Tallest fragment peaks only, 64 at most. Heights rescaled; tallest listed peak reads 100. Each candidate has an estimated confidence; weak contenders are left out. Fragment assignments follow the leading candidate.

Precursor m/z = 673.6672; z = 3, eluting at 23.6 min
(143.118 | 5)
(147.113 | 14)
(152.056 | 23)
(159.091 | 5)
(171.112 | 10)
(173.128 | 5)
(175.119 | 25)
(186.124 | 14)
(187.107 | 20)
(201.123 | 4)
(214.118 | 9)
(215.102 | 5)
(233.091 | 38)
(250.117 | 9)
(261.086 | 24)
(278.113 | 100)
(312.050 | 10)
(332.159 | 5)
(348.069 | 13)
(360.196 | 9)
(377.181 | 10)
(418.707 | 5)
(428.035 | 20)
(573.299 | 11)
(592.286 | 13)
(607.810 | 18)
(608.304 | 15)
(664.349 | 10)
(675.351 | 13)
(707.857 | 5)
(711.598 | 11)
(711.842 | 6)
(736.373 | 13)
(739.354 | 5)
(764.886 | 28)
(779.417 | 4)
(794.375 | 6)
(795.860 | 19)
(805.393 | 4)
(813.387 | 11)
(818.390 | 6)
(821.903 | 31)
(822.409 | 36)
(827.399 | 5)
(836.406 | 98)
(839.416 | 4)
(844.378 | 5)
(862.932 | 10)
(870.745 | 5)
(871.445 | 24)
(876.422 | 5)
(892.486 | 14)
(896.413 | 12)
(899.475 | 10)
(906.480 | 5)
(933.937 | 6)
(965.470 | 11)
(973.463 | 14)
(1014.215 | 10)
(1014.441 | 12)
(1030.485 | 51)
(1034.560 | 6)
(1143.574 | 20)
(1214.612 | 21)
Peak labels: internal IG-CO (143.118), internal IG (171.112), internal SI-CO (173.128), y1 (175.119), internal NV-CO (186.124), internal SI (201.123), internal NV (214.118), a2 (250.117), b2-NH3 (261.086), b2 (278.113), b3 (377.181), y8++ (418.707), y6 (592.286), y12++ (607.810), y13++ (664.349), y15++ (736.373), y7 (739.354), y16++ (764.886), y17-NH3++ (813.387), y8-H2O (818.390), y17++ (821.903), y17++ isotope (822.409), y8 (836.406), y18-NH3++ (862.932), y18++ (871.445), b9 (876.422), y9 (973.463), y10 (1030.485), y11 (1143.574), y12 (1214.612)
Assignment: YNVNGGSIAIGHPFGMTGAR (near certain, 99%)
Modified residues: none
Elemental formula: C88H135N27O26S
Calculated monoisotopic mass: 2017.9792 Da
Explained intensity: 64%
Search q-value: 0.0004
Precursor neutral mass: 2017.980 Da

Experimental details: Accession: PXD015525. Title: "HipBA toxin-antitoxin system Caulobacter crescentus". Sample organism: Caulobacter vibrioides NA1000. Sample details: strain: NA1000; material: cells; genotype: wild type; time: exponential phase; medium: PYE; extract: SCX fraction, IMAC phosphopeptide enrichment. Protein cleavage by trypsin. Recorded with HCD fragmentation (instrument: Q Exactive).